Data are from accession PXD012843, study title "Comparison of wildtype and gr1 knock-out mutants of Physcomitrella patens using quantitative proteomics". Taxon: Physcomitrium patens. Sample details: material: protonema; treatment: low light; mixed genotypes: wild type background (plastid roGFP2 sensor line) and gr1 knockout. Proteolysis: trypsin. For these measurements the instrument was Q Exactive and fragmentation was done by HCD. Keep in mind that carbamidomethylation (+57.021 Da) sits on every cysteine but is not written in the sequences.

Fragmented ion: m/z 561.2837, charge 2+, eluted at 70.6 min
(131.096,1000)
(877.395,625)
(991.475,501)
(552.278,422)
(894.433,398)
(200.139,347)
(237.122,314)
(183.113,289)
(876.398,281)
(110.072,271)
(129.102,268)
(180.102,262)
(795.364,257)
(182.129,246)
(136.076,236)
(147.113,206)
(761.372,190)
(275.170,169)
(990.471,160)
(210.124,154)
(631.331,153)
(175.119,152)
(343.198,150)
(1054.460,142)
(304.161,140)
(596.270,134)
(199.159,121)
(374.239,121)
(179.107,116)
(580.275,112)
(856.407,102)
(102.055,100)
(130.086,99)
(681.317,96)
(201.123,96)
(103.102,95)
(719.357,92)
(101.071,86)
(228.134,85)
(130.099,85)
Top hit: QVVNTFEER
ID confidence: firm
Modifications: none | Molecular formula: C48H76N14O17 | Precursor mass error: +1.4 ppm | Matched intensity: 26% | Backbone bonds with an ion: 6 of 8 | Protein's organism: Physcomitrium patens
Assigned peaks: a1 101.071; Imm-E 102.055; y1 175.119; a2 200.139; b2-H2O 210.124; b2 228.134; y2 304.161; p-H2O(2+) 552.278; y4 580.275; y5 681.317; y6 795.364; y7 894.433